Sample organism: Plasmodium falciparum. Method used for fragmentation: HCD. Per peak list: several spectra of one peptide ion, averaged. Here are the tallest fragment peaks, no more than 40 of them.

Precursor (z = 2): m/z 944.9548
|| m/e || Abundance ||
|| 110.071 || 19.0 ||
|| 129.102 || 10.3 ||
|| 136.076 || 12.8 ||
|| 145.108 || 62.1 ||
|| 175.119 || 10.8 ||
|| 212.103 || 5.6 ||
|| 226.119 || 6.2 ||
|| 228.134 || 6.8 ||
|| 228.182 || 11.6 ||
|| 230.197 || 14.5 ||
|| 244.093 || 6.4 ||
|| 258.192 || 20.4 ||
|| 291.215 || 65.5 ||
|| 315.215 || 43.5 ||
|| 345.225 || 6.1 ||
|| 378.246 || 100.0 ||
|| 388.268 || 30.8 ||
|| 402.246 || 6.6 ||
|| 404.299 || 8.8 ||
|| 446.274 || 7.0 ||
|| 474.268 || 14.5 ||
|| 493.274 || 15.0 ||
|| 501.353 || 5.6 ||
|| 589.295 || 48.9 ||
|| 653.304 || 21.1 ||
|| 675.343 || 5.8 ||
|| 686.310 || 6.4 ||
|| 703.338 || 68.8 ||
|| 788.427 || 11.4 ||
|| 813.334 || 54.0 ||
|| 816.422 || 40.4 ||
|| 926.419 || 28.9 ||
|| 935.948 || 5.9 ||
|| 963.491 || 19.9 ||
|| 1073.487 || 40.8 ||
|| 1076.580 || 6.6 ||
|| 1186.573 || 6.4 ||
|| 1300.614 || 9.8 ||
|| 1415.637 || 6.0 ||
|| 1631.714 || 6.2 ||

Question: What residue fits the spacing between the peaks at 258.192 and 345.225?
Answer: Delta = 87.033; match: serine (S) (residue mass 87.032).

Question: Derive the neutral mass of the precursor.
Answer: That works out to 1887.895 Da: (m/z − 1.00728) × 2.

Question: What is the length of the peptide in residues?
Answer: Residues: 13.

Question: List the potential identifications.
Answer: [+144.1021]-ISEDNIFIC[+57.0215]C[+57.0215]DSK[+144.1021]
Certainty: firm, 99%
Next best: none

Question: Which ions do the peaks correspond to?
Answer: 291.22 y1; 378.25 y2; 493.27 y3; 653.30 y4; 813.33 y5; 926.42 y6; 1073.49 y7; 1186.57 y8; 1300.61 y9; 1415.64 y10; 1631.71 y12; 258.19 b1; 345.23 b2; 474.27 b3; 589.30 b4; 703.34 b5; 816.42 b6; 963.49 b7; 1076.58 b8; 686.31 b5-17; 230.20 a1; 446.27 a3; 675.34 a5; 788.43 a6; 935.95 p-18^2; 228.13 int NI; 145.11 whole tag

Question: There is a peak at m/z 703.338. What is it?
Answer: The signal at m/z 703.338 corresponds to b5, namely the first 5 residues (ISEDN), charge 1+.

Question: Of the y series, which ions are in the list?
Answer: y1, y2, y3, y4, y5, y6, y7, y8, y9, y10 and y12.

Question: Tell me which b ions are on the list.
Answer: b1, b2, b3, b4, b5, b6, b7 and b8.